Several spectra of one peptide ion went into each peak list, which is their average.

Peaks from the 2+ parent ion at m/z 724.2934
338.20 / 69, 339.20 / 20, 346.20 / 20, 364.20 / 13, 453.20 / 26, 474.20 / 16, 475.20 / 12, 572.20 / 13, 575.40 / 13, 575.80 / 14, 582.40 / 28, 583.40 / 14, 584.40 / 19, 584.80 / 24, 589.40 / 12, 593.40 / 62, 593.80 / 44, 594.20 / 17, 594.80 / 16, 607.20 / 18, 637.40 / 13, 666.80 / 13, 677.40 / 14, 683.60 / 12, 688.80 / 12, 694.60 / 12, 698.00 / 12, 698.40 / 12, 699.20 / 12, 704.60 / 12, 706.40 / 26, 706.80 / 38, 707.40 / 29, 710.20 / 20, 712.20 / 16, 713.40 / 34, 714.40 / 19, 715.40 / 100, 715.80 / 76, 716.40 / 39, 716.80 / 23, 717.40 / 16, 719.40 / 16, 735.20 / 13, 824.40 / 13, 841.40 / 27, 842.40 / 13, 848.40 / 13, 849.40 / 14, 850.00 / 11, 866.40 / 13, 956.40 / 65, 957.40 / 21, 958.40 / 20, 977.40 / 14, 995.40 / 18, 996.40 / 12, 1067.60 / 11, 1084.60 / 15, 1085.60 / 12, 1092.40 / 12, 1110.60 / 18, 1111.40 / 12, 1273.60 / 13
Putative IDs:
1) DFTQDQMEDYR, firm
Molecular formula: C60H86N16O24S
Calculated mass: 1446.5722 Da
Explained intensity: 50%
Backbone bonds with an ion: 10 of 10
Protein: Myosin, light chain 1, alkali; skeletal, fast (myl1, Q6P0G6)
Position in protein: 42-52
Taxon: Danio rerio
Fragment assignments: {"y2": 338.20, "b3-H2O": 346.20, "b3": 364.20, "y3": 453.20, "b4-H2O": 474.20, "y4": 582.40, "y4 iso1": 583.40, "y9++": 593.40, "b5": 607.20, "y10++": 666.80, "y5": 713.40, "y5 iso1": 714.40, "prec-H2O++": 715.40, "y6-NH3": 824.40, "y6": 841.40, "y6 iso1": 842.40, "b7-H2O": 848.40, "b7-NH3": 849.40, "b7": 866.40, "y7": 956.40, "y7 iso1": 957.40, "b8-H2O": 977.40, "b8": 995.40, "b8 iso1": 996.40, "y8": 1084.60, "y8 iso1": 1085.60, "b9-H2O": 1092.40, "b10": 1273.60}

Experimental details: Sample origin: Danio rerio. Acquired with CID fragmentation. Fragment tolerance: 0.5 m/z.